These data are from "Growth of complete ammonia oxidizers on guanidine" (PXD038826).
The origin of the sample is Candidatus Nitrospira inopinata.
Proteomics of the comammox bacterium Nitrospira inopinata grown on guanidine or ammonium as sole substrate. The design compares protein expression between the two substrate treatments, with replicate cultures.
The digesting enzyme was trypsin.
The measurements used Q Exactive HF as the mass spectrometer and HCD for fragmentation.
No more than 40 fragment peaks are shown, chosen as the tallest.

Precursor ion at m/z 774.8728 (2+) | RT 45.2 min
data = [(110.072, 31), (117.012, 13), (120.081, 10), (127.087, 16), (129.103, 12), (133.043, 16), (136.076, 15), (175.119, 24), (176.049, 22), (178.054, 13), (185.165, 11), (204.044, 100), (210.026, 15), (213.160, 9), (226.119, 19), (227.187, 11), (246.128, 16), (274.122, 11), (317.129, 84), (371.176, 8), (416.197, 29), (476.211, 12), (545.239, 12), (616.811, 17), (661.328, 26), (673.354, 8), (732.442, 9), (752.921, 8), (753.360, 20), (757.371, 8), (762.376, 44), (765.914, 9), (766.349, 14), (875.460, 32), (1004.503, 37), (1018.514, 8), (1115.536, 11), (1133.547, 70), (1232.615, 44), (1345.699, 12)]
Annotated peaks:
y4: 476.21
y6 +GK: 661.33
y7 +T: 762.38
y8 +I: 875.46
y9 +E: 1004.50
y10 +E: 1133.55
y11 +V: 1232.62
y11++: 616.81
y12 +I: 1345.70
y12++: 673.35
b1 +[+43.0058]-C[+57.0215]: 204.04
b2 +I: 317.13
b3 +V: 416.20
b4 +E: 545.24
y10-H2O: 1115.54
a1: 176.05
internal IV-CO: 185.17
internal IV: 213.16
C(cam) immonium: 133.04
Putative IDs:
#1 [+43.0058]-C[+57.0215]IVEEITGKRDAD	0.90
Modified residues: carbamylation on the N-terminus and carbamidomethylation on C1
Precursor error: +3.9 ppm
Backbone bonds with an ion: 8 of 12
Protein's organism: Candidatus Nitrospira